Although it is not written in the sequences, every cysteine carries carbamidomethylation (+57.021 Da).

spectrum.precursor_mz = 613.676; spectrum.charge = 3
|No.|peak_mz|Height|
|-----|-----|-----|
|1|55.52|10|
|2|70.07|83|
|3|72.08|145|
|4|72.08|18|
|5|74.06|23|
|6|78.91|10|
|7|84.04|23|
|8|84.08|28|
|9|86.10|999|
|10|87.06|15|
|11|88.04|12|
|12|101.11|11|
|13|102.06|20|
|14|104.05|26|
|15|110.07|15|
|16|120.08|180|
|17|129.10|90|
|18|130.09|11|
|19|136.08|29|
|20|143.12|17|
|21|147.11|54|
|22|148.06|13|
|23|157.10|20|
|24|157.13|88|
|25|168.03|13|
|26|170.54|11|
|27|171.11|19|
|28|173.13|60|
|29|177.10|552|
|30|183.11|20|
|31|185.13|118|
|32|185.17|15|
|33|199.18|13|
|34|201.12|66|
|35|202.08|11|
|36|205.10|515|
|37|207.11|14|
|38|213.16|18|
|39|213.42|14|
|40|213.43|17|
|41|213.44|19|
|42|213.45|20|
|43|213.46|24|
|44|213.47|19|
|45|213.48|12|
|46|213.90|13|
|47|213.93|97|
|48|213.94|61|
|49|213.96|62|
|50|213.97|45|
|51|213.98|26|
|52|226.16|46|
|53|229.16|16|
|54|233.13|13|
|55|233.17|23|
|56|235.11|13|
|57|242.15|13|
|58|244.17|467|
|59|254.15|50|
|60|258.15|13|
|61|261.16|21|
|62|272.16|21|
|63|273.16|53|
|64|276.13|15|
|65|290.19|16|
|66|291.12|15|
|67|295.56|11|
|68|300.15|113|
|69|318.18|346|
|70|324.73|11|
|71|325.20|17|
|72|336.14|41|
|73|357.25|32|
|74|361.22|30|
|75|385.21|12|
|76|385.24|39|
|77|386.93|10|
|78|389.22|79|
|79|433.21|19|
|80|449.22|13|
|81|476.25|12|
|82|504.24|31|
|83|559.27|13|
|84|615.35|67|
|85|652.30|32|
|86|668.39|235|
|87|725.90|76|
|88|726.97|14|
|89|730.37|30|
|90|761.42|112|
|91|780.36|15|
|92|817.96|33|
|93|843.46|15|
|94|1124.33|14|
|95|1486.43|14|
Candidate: GFLADPARPATALNSIPK, highly likely, 90%
Share of listed intensity explained: 76% | Measured neutral mass: 1838.006 Da | Order not shown by the fragments: G1-F2, P6-S15
Annotation:
m/z 70.07: imm. P
m/z 74.06: y1++
m/z 84.08: imm. K-NH3
m/z 86.10: imm. L/I
m/z 87.06: imm. N
m/z 88.04: imm. D
m/z 101.11: imm. K
m/z 120.08: imm. F
m/z 129.10: y1-H2O+
m/z 130.09: y1-NH3+
m/z 147.11: y1+
m/z 157.13: int. LA-CO
m/z 173.13: int. SI-CO
m/z 177.10: a2+
m/z 183.11: int. SI-H2O
m/z 185.13: int. LA
m/z 201.12: int. SI
m/z 202.08: int. NS
m/z 205.10: b2+
m/z 226.16: y2-H2O+
m/z 233.17: int. FL-CO
m/z 244.17: y2+
m/z 261.16: int. FL
m/z 290.19: a3+
m/z 300.15: int. LAD
m/z 318.18: b3+
m/z 325.20: int. PAR
m/z 357.25: y3+
m/z 361.22: a4+
m/z 389.22: b4+
m/z 476.25: a5+
m/z 504.24: b5+
m/z 668.39: y13++
m/z 725.90: y14++
m/z 761.42: y15++
m/z 817.96: y16++

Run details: The sample under study is from Cryptococcus neoformans VNI. The sample: strain: clinical isolate 2807 (VNI); material: cytoplasmic protein extract of yeast cells; medium: minimal medium. Digestion: trypsin. The data come from Q Exactive HF.